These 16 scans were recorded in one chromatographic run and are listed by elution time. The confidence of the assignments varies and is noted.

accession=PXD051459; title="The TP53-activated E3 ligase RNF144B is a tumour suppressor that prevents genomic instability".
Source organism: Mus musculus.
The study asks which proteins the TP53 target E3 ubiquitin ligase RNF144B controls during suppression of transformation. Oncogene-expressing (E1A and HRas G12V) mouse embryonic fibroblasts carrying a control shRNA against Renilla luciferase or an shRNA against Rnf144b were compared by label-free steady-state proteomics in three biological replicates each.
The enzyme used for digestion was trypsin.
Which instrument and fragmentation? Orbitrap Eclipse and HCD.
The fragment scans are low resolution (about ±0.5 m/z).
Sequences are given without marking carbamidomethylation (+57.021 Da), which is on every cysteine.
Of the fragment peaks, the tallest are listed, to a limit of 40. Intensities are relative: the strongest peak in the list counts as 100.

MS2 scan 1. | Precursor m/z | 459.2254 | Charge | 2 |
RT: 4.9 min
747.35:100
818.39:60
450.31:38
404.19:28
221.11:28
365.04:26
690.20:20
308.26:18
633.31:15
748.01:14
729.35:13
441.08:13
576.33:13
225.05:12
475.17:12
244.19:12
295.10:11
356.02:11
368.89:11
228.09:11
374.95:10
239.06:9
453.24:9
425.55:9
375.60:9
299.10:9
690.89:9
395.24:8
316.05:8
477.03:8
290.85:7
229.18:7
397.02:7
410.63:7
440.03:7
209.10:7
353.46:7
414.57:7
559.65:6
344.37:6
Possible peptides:
* VAGGGTAGGDR: 99%
Mass error: -0.0 ppm | Bonds covered: 7 of 10 | Stretches of unproven order: G8-R11
Fragment ions: 404.19 [y4]; 475.17 [y5 +A]; 576.33 [y6 +T]; 633.31 [y7 +G]; 690.20 [y8 +G]; 747.35 [y9 +G]; 818.39 [y10 +A]; 228.09 [b3 +VAG]; 729.35 [y9-H2O]; 450.31 [prec-H2O++]

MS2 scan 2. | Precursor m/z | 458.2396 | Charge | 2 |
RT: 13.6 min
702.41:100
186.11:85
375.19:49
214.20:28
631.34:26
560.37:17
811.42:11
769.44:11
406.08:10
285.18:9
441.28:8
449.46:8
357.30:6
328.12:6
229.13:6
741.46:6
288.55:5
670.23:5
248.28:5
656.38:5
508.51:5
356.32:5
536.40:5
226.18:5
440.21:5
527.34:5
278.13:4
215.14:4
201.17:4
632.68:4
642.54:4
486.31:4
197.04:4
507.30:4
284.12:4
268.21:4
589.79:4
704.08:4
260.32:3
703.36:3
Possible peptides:
* NVAAGQPMK: 99%
Mass error: +0.3 ppm | Bonds covered: 6 of 8 | Stretches of unproven order: N1-V2, G5-Q6
Fragment ions: 278.13 [y2 +MK]; 375.19 [y3 +P]; 560.37 [y5 +GQ]; 631.34 [y6 +A]; 702.41 [y7 +A]; 214.20 [b2 +NV]; 285.18 [b3 +A]; 356.32 [b4 +A]; 769.44 [b8]; 357.30 [y3-H2O]; 486.31 [y4-NH3]; 268.21 [b3-NH3]; 186.11 [a2]; 741.46 [a8]; 449.46 [prec-H2O++]; 703.36 [y7 iso1]

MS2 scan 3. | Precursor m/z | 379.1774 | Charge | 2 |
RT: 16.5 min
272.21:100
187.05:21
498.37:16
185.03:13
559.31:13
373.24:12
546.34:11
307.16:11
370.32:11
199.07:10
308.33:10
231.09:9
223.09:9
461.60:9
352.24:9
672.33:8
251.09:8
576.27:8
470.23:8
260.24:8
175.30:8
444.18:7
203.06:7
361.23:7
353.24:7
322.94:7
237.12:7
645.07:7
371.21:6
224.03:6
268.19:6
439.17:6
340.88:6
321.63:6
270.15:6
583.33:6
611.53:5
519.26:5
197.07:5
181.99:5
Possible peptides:
* [Gln->pyro-Glu]-QSATDPR: 98%
Mass error: +0.0 ppm | Bonds covered: 4 of 6 | Stretches of unproven order: Q1-S2, T4-D5
Fragment ions: 175.30 [y1 +R]; 272.21 [y2 +P]; 559.31 [y5 +ATD]; 199.07 [b2 +[Gln->pyro-Glu]-QS]; 270.15 [b3 +A]; 583.33 [b6 +TDP]; 470.23 [y4-H2O]; 181.99 [b2-NH3]; 370.32 [prec-H2O++]

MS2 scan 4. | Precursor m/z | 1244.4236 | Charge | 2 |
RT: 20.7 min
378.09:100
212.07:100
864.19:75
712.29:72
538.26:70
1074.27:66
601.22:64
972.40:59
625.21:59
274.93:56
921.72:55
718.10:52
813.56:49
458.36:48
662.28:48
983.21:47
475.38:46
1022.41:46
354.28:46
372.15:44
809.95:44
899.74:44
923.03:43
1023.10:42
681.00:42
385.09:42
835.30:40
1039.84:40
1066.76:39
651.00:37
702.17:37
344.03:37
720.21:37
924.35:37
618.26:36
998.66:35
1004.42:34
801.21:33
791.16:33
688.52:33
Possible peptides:
* MDPNCSCSTGGSCTCTSSCACK: 90%
Mass error: -1.3 ppm | Bonds covered: 9 of 21 | Stretches of unproven order: M1-P3, S6-C13, T14-C15, A20-K22
Fragment ions: 378.09 [y3 +ACK]; 538.26 [y4 +C]; 625.21 [y5 +S]; 712.29 [y6 +S]; 813.56 [y7 +T]; 1074.27 [y9 +TC]; 344.03 [b3 +MDP]; 458.36 [b4 +N]; 618.26 [b5 +C]; 601.22 [b5-NH3]

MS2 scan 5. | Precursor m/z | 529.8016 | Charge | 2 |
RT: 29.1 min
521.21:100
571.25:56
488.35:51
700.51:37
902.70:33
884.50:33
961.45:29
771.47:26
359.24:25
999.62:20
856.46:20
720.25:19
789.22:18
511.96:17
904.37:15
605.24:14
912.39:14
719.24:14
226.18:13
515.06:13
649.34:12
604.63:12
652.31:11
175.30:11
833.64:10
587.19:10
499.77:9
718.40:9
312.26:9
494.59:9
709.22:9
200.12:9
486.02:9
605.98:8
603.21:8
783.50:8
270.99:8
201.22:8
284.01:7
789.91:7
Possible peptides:
* RISVDEALR: 99%
Mass error: +0.6 ppm | Bonds covered: 7 of 8 | Stretches of unproven order: S3-V4
Fragment ions: 175.30 [y1 +R]; 359.24 [y3 +AL]; 488.35 [y4 +E]; 603.21 [y5 +D]; 789.22 [y7 +SV]; 902.70 [y8 +I]; 571.25 [b5]; 700.51 [b6 +E]; 771.47 [b7 +A]; 884.50 [b8 +L]; 270.99 [y2-NH3]; 521.21 [prec-H2O++]

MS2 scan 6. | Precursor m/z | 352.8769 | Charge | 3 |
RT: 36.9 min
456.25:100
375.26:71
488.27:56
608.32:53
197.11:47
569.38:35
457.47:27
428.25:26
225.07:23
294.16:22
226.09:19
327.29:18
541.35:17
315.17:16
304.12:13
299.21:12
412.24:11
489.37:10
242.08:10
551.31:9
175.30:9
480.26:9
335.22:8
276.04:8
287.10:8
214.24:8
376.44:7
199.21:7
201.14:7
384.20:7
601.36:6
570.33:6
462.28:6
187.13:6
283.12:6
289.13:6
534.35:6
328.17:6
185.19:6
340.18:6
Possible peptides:
* RGLEILAER: 99%
Mass error: +0.1 ppm | Bonds covered: 7 of 8 | Stretches of unproven order: R1-G2
Fragment ions: 175.30 [y1 +R]; 304.12 [y2 +E]; 375.26 [y3 +A]; 488.27 [y4 +L]; 601.36 [y5 +I]; 214.24 [b2 +RG]; 327.29 [b3 +L]; 456.25 [b4 +E]; 569.38 [b5 +I]; 197.11 [b2-NH3]; 299.21 [a3]; 376.44 [y3 iso1]; 489.37 [y4 iso1]; 570.33 [b5 iso1]

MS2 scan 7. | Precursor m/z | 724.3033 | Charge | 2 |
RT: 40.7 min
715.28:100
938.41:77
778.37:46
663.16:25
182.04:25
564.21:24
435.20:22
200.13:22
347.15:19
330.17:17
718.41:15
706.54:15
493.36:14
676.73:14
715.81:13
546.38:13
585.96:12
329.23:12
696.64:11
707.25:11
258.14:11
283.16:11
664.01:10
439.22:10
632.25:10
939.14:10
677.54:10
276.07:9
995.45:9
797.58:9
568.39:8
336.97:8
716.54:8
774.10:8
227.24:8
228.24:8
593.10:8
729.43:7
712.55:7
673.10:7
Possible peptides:
* QAFYCDVECQK: 99%
Mass error: +0.9 ppm | Bonds covered: 6 of 10 | Stretches of unproven order: Q1-A2, D6-V7, C9-K11
Fragment ions: 435.20 [y3 +CQK]; 564.21 [y4 +E]; 778.37 [y6 +DV]; 938.41 [y7 +C]; 200.13 [b2 +QA]; 347.15 [b3 +F]; 258.14 [y2-NH3]; 182.04 [b2-H2O]; 329.23 [b3-H2O]; 330.17 [b3-NH3]; 493.36 [b4-NH3]; 995.45 [b8-H2O]; 715.28 [prec-H2O++]

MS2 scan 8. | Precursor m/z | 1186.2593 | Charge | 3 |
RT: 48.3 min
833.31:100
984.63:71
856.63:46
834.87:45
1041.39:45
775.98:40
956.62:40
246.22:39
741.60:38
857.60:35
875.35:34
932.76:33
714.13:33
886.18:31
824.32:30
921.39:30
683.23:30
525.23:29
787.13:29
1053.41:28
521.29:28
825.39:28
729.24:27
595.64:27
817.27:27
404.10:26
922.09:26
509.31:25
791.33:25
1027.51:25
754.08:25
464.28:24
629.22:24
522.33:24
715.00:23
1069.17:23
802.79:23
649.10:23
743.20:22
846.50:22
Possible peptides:
* RQESQVQQGPAPPTQTSAPSPSPVGAQNEDLQVK: 90%
Mass error: +0.2 ppm | Bonds covered: 7 of 33 | Stretches of unproven order: R1-Q5, V6-Q7, P10-Q15, T16-S20, P21-Q32, V33-K34
Fragment ions: 246.22 [y2 +VK]; 741.60 [y14++]; 629.22 [b5]; 856.63 [b7 +VQ]; 984.63 [b8 +Q]; 1041.39 [b9 +G]; 521.29 [b9++]; 817.27 [b15++]; 1027.51 [y20++ or y9-NH3]

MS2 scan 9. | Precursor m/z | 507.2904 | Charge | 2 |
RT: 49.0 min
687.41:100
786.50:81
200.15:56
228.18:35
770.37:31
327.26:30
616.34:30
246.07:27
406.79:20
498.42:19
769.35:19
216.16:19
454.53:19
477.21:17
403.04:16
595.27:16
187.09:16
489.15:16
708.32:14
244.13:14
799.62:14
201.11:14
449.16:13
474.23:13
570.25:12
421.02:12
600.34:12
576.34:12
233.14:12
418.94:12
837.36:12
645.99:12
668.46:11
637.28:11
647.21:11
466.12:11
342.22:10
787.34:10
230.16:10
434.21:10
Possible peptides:
* LAAAAALGEAR: 60%
* VKGNSNAVPK: 10%
* something unlisted: 30%
Another sequence also explains some of the peaks.
Fragment ions (first sequence): 246.07 [y2 +AR]; 616.34 [y6]; 687.41 [y7 +A]; 327.26 [b4]; 228.18 [a3 or y2-H2O]; 498.42 [prec-H2O++]

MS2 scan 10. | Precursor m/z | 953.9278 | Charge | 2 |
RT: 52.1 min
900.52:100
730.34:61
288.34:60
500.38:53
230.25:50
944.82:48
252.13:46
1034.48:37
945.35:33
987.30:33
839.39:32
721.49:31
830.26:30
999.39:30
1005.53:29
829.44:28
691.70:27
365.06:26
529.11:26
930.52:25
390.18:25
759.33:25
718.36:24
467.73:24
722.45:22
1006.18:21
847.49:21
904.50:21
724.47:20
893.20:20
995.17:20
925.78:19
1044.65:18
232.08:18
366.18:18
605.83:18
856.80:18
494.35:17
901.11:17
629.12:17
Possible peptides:
* TQCPTCCVAVTEPDLR: 99%
Mass error: +1.4 ppm | Bonds covered: 9 of 15 | Stretches of unproven order: T1-Q2, P4-C7, P13-D14, L15-R16
Fragment ions: 288.34 [y2 +LR]; 500.38 [y4 +PD]; 629.12 [y5 +E]; 730.34 [y6 +T]; 829.44 [y7 +V]; 900.52 [y8 +A]; 999.39 [y9 +V]; 759.33 [y13++]; 839.39 [y14++ +C]; 230.25 [b2 +TQ]; 390.18 [b3 +C]; 944.82 [prec-H2O++]

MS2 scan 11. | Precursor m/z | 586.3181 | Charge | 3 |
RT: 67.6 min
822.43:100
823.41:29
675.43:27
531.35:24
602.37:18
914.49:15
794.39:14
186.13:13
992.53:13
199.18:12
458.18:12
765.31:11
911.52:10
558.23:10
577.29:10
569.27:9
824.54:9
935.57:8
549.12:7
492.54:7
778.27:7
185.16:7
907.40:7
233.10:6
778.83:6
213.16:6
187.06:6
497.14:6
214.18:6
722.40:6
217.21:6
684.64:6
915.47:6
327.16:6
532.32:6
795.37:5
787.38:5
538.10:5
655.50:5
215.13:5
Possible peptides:
* RFLGSGGFIGYAPSLSK: 90%
Mass error: +0.9 ppm | Bonds covered: 4 of 16 | Stretches of unproven order: R1-G7, F8-G10, P13-K17
Fragment ions: 531.35 [y5]; 602.37 [y6 +A]; 765.31 [y7 +Y]; 675.43 [b7]; 992.53 [b10 +FIG]; 217.21 [y2-NH3]; 569.27 [b11-H2O++]; 822.43 [y8 or b8]; 935.57 [y9 or b9]; 532.32 [y5 iso1]

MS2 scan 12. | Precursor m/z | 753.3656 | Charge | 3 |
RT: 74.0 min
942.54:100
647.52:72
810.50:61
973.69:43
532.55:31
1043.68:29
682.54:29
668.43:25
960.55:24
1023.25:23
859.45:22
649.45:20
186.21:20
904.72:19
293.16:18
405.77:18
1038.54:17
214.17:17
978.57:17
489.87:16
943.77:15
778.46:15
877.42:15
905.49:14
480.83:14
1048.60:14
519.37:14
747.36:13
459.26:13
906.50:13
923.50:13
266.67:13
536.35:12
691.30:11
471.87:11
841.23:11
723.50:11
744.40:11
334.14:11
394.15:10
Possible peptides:
* [Acetyl]-MAGLGPGGGDSEGGPRPLFCRK: 60%
* something unlisted: 40%
Fragment ions: 723.50 [y5]; 942.54 [b11]; 471.87 [b11++]; 536.35 [b12++ +E]; 978.57 [b20++]

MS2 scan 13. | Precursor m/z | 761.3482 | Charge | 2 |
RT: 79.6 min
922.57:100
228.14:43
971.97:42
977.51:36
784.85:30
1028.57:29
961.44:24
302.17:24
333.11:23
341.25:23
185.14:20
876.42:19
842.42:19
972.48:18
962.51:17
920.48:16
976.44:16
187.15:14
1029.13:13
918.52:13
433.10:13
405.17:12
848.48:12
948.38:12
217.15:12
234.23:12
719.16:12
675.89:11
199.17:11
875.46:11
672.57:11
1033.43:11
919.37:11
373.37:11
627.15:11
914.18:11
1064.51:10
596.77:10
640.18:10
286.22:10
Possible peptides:
* DADMLTGDEQIWK: 90%
Mass error: +0.1 ppm | Bonds covered: 7 of 12 | Stretches of unproven order: D1-A2, G7-E9, Q10-I11, W12-K13
Fragment ions: 333.11 [y2 +WK]; 875.46 [y7]; 976.44 [y8 +T]; 187.15 [b2 +DA]; 302.17 [b3 +D]; 433.10 [b4 +M]; 948.38 [b9]; 405.17 [a4]

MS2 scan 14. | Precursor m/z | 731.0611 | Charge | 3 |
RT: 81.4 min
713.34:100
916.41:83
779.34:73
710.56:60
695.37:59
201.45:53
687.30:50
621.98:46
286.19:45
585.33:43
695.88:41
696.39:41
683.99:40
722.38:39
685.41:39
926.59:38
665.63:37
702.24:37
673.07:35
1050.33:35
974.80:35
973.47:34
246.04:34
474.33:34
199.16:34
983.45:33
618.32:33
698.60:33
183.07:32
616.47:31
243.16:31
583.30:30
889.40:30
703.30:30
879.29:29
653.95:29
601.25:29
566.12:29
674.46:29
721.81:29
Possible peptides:
* ELPGGQLLAVHAGSM[Oxidation]ERKGPK: 85%
* something unlisted: 15%
Mass error: +1.6 ppm | Bonds covered: 5 of 20 | Stretches of unproven order: E1-L2, G4-L7, L8-A9, V10-E16, R17-K21
Fragment ions: 585.33 [y5]; 926.59 [y18++]; 618.32 [y18+++]; 243.16 [b2 +EL]; 695.37 [b7]; 879.29 [b9 +LA]; 974.80 [b19++ or y19++]

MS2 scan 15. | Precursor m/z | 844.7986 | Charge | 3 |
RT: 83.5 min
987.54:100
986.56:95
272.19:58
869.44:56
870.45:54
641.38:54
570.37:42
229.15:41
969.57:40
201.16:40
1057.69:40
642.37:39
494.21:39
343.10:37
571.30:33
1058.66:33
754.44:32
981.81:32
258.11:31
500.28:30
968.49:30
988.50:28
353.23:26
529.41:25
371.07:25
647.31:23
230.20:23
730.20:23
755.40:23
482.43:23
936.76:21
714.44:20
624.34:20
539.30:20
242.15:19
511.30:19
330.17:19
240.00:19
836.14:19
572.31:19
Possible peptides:
* AAARAHDEPPGLLAPPARALGLDPR: 70%
* VETGVLKPGM[Oxidation]VVTFAPVNVTTEVK with an M+1 precursor: 5%
* something unlisted: 25%
Another sequence also explains some of the peaks.
Fragment ions (first sequence): 272.19 [y2 +PR]; 500.28 [y4 +LD]; 371.07 [y7++ +ALG]; 968.49 [y9 +AR]; 730.20 [y14++]; 754.44 [b23+++]; 539.30 [y5-H2O]; 353.23 [b4-NH3]

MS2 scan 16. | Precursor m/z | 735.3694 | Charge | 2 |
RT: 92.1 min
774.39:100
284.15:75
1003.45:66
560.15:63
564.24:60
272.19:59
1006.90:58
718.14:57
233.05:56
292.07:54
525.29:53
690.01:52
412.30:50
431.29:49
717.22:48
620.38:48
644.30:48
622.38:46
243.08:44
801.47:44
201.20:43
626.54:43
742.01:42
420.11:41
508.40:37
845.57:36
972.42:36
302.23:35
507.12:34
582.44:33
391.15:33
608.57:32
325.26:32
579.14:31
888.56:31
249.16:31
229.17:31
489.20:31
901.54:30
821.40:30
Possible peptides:
* [Gln->pyro-Glu]-QIIEDNPLGSLCK: 99%
Mass error: +0.7 ppm | Bonds covered: 6 of 12 | Stretches of unproven order: Q1-E4, P7-L8, L11-K13
Fragment ions: 420.11 [y3 +LCK]; 507.12 [y4 +S]; 564.24 [y5 +G]; 774.39 [y7 +PL]; 888.56 [y8 +N]; 1003.45 [y9 +D]; 582.44 [b5]